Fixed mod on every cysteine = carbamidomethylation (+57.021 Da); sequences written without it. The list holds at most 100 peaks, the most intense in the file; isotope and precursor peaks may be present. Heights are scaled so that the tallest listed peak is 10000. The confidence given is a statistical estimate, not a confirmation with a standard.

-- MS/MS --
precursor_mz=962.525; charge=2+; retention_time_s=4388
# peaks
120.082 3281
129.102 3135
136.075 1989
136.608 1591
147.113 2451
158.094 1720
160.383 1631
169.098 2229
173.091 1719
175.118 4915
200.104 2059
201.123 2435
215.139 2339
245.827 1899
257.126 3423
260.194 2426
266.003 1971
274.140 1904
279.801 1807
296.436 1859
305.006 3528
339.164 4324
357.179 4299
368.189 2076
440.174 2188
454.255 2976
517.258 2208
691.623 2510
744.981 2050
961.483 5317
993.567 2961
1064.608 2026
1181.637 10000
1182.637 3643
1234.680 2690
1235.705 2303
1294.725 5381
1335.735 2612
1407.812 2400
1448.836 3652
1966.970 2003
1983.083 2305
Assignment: GGLTGMLLGSVSNAVLHAAR
Conf.: fairly confident
Calculated monoisotopic mass: 1923.0360 Da; Explained intensity: 29%; Bond coverage: 5 of 19; From protein: Universal stress protein Rv2005c (Rv2005c, P9WLN1); Location: 267-286; Organism: Mycobacterium tuberculosis; Residues the ladder does not order: G1-M6, G9-L16, H17-A19
Peaks accounted for:
  158.094 y1-NH3
  175.118 y1
  274.140 SVS internal
  368.189 b5-H2O
  454.255 y4
  1181.637 y12
  1182.637 y12 isotope
  1294.725 y13
  1407.812 y14

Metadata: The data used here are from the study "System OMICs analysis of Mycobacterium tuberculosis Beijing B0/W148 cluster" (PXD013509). Biological source: Mycobacterium tuberculosis. Sample conditions: material: cells; medium: Middlebrook 7H9 with OADC; extract: whole-cell lysate, in-gel trypsin digest. Protein cleavage by trypsin. Instrument | Q Exactive.